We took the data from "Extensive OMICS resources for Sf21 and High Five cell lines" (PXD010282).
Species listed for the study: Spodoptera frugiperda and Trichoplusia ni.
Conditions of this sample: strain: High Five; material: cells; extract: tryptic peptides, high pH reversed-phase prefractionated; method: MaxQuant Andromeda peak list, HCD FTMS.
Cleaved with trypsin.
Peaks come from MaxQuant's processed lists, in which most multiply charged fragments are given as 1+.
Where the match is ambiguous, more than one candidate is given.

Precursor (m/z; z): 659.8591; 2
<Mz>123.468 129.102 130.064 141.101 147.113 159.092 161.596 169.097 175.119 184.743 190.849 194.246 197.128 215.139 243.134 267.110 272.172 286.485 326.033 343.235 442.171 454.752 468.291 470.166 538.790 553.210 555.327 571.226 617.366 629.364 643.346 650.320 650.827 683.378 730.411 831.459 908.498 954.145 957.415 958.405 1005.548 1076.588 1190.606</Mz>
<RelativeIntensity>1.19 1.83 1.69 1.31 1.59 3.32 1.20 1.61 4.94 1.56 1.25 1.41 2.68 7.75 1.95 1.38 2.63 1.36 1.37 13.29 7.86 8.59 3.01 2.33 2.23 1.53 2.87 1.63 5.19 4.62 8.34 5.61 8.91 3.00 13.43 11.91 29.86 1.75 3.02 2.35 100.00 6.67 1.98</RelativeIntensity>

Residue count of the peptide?
12 residues.

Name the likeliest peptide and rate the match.
#1 EIAPPQQSPVPR (99%)

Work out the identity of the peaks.
175.119 [y(1)], 272.172 [y(2)], 468.291 [y(4)], 555.327 [y(5)], 683.378 [y(6)], 908.498 [y(8)], 454.752 [y(8)++], 1005.548 [y(9)], 1076.588 [y(10)], 243.134 [b(2)], 215.139 [a(2)], 141.101 [int. AP-CO], 169.097 [int. AP], 197.128 [int. PV]

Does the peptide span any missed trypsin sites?
No.